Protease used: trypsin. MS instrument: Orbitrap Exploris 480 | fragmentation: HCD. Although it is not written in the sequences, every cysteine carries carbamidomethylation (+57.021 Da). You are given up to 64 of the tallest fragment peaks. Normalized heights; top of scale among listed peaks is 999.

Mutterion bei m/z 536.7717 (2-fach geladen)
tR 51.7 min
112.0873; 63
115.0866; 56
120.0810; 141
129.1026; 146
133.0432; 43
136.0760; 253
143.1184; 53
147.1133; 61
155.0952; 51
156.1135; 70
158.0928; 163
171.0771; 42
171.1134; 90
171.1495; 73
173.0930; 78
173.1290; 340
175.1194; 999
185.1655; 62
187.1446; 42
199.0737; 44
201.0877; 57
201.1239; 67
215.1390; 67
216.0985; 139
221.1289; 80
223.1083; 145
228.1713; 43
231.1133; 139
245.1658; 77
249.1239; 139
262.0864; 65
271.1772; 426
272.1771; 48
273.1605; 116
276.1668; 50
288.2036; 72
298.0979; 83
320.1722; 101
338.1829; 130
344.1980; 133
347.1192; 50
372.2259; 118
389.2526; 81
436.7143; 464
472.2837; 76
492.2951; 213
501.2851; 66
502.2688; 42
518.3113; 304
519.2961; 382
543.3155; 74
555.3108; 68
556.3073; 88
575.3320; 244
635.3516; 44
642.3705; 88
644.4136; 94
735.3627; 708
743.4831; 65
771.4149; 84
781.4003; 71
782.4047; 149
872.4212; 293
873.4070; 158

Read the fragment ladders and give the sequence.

The precursor sits at m/z 536.7717 with charge 2+, so the neutral mass is 1071.529 Da.

y ions in order from the C-terminus, measured from water plus a proton (19.018):
y1 175.1194: +156.1016 = R
y2 276.1668: +101.0474 = T
y3 389.2526: +113.0858 = L/I
y4 575.3320: +186.0794 = W
y5 735.3627: +160.0307 = C(+57.02)
y6 872.4212: +137.0585 = H
Step from the last y ion to MH+: 200.11 = a gap (could be L/I + S, or T + V, in either order)

b ladder as read from the N-terminus, with a proton (1.007) as the base:
b2 201.1239: +200.1166 = a gap (could be L/I + S, or T + V, in either order)
b3 338.1829: +137.0590 = H

Together the steps give {200.1166}HCWLTR, with each open stretch written as its mass. Each L may be isoleucine.

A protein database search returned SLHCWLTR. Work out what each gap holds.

- SL: calculated 200.116, observed 200.1166
Calculated mass 1071.528 Da; observed 1071.529 Da.

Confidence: 99%
Fragment matches:
112.09,Imm-R-NH3
133.04,Imm-C(cam)
158.09,y1-NH3
173.13,a2
175.12,y1
187.14,int(LT-CO)
201.12,b2
215.14,int(LT)
276.17,y2
298.10,int(HC)
320.17,b3-H2O
338.18,b3
347.12,int(CW)
372.23,y3-NH3
389.25,y3
436.71,y6^2
575.33,y4
735.36,y5
872.42,y6